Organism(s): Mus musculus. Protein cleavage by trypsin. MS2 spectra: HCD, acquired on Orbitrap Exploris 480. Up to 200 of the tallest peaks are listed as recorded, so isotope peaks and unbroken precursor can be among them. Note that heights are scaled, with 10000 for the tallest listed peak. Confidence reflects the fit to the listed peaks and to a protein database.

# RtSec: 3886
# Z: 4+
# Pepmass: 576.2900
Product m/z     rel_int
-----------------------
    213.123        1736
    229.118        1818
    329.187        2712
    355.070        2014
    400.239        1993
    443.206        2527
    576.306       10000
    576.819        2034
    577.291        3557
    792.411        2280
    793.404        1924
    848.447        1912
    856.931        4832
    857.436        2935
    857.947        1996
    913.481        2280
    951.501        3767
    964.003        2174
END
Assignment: VEM[+15.9949]TLEVLNEREADERPAGK
Chance of being right: 0.90
PTMs: oxidation on M3 | Elemental formula: C95H160N28O36S | Calculated monoisotopic mass: 2301.1271 Da | Explained intensity: 36% | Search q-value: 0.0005 | Source protein: Myoferlin (Myof, Q69ZN7) | Species: Mus musculus
Ions assigned:
229.12 → b2
329.19 → y6²⁺
792.41 → y14²⁺
856.93 → y15²⁺
857.44 → y15²⁺ M+1
913.48 → y16²⁺
964.00 → y17²⁺